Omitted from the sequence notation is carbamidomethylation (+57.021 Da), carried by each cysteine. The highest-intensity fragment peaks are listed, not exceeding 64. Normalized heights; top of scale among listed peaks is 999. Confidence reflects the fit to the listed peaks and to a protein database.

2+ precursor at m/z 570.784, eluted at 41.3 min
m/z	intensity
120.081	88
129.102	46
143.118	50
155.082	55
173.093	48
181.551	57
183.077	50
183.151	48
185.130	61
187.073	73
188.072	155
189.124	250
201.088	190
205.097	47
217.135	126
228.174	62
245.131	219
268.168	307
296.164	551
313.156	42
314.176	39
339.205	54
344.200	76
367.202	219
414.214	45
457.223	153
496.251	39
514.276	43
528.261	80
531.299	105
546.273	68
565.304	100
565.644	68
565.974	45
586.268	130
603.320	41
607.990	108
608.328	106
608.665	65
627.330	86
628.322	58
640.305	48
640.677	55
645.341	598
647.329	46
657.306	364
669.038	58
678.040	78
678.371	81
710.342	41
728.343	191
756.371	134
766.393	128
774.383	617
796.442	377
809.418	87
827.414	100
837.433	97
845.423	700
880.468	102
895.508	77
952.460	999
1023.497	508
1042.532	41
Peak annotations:
- 189.12: y2 +AV
- 531.30: y5 +RAD
- 645.34: y6 +N
- 774.38: y7 +E
- 845.42: y8 +A
- 183.08: b2 +[-17.0265]-QA
- 296.16: b3 +I
- 367.20: b4 +A
- 496.25: b5 +E
- 766.39: b7 +NR
- 837.43: b8 +A
- 952.46: b9 +D
- 1023.50: b10 +A
- 627.33: y6-H2O
- 756.37: y7-H2O
- 827.41: y8-H2O
- 155.08: a2
- 268.17: a3
- 339.21: a4
- 173.09: AE-CO internal
- 185.13: AI internal
- 187.07: AD internal
- 201.09: AE internal
- 314.18: IAE internal
- 414.21: RADA internal
- 457.22: NRAD internal
Proposed peptides:
- [-17.0265]-QAIAENRADAV (prob. 0.99)
Calculated mass: 1139.5571 Da
Share of listed intensity explained: 63%
Cleavages seen: 9 of 10
Species: Homo sapiens
Precursor neutral mass: 1139.553 Da
Stretches of unproven order: Q1-A2

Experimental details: Derived from Homo sapiens. Tear proteins reduced (DTT) and alkylated (IAA), passed through 10 kDa filter; filtrate peptides desalted on Strata-X SPE; nanoLC on Ultimate3000 with Orbitrap Eclipse, HCD-product-dependent ETD/EThcD; Byonic search. Sample details: material: tear fluid; extract: endogenous peptides (10 kDa filtrate). The peptides under study were measured in the absence of a protease digestion step. Instrument and fragmentation method: Orbitrap Eclipse, HCD.